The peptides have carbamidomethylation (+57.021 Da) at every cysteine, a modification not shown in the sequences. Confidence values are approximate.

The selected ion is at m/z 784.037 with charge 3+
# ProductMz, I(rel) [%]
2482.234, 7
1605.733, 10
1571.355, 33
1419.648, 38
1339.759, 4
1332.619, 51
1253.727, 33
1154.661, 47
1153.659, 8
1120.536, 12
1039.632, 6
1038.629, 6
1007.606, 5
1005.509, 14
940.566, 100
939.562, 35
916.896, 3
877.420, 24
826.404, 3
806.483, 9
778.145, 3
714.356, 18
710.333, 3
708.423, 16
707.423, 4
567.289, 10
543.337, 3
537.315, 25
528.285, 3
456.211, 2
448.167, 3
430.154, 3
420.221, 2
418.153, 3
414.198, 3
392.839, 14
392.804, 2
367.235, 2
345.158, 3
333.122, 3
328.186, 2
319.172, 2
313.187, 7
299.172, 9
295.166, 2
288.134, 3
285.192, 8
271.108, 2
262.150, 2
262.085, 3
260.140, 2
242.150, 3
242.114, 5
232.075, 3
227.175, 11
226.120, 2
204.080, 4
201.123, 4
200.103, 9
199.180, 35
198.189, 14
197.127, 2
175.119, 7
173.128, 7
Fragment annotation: 175.119 y1 +R; 262.150 y2 +S; 319.172 y3 +G; 420.221 y4 +T; 567.289 y5 +F; 714.356 y6 +F; 877.420 y7 +Y; 1005.509 y8 +K; 1120.536 y9 +D; 1332.619 y11 +PD; 1419.648 y12 +S; 710.333 y12²⁺; 1605.733 y13 +W; 227.175 b2 +II; 199.180 a2; 333.122 internal-TCA; 345.158 internal-AWS; 418.153 internal-CAW; 430.154 internal-WTC-H2O; 448.167 internal-WTC; 456.211 internal-PDDK
Possible sequences: {"IIWTCAWSPDDKYFFTGSR": "99%"}
Chemical formula: C110H152N26O30S; Backbone bonds with an ion: 13 of 18; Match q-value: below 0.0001; Source protein: Elongator complex protein 2 (A0A3Q0KFS0); Location: 797-815; Organism: Schistosoma mansoni; Neutral mass: 2349.089 Da; Residues the ladder does not order: W3-A6, P9-D10
Looks chimeric with: AGAIVDVPVGVELLGR (2+), giving 200.103 b3; 313.187 b4; 939.562 y9; 1038.629 y10; 1153.659 y11

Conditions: Sample source (organism): Schistosoma mansoni. Sample details: material: esophageal fragment; time: adult, 45 days after mouse infection. The protein sample was treated with trypsin for digestion.